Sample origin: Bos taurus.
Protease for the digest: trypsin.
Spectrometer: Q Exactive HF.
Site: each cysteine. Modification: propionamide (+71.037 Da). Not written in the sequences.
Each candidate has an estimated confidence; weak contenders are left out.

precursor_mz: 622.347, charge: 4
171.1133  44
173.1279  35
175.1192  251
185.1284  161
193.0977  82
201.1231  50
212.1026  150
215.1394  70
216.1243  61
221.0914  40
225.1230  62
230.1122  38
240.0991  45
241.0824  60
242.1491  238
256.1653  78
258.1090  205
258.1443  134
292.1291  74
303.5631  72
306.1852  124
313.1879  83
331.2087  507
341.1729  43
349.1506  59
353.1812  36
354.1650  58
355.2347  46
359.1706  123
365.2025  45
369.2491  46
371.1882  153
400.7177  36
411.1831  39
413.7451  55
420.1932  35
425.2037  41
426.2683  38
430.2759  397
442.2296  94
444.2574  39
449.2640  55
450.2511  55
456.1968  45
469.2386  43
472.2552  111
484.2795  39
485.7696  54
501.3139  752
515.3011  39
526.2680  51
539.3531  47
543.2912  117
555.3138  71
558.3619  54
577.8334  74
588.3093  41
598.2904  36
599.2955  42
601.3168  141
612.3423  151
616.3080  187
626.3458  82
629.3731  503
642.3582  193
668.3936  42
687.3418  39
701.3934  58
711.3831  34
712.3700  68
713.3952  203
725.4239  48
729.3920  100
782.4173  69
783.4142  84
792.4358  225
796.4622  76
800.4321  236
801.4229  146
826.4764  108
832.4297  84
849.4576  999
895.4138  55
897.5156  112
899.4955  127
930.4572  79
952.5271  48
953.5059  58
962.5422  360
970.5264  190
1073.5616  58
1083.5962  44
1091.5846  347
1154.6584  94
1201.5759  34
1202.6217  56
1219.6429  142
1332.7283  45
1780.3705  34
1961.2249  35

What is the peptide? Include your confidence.
SGLPNFLAVALALQELGYQAVGVR
Estimated confidence: firm, 99%
Alternative assignments: nothing close

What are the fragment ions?
int GL (171.1133), y1 (175.1192), int LA (185.1284), int GY-CO (193.0977), int PN (212.1026), int GY (221.0914), int QE-CO (230.1122), int QE-H2O (240.0991), int LQ (242.1491), int ALA (256.1653), int QE (258.1090), b3 (258.1443), int YQ (292.1291), int ALQ (313.1879), y3 (331.2087), int GYQ (349.1506), int LAVA (355.2347), int PNF (359.1706), int ALAL (369.2491), int LALQ (426.2683), y4 (430.2759), int ALQE (442.2296), b5 (469.2386), int LPNF (472.2552), int LQEL (484.2795), y5 (501.3139), int PNFLA (543.2912), a6 (588.3093), y11-H2O 2+ (601.3168), y6-NH3 (612.3423), b6 (616.3080), y6 (629.3731), int PNFLAV (642.3582), a7 (701.3934), b7-H2O (711.3831), b7-NH3 (712.3700), b7 (729.3920), b8-H2O (782.4173), y7 (792.4358), b8 (800.4321), y8-NH3 (832.4297), y8 (849.4576), b9 (899.4955), b10-H2O (952.5271), b10-NH3 (953.5059), y9 (962.5422), b10 (970.5264), y10 (1091.5846), b12 (1154.6584), y11-NH3 (1202.6217), y11 (1219.6429), y12 (1332.7283)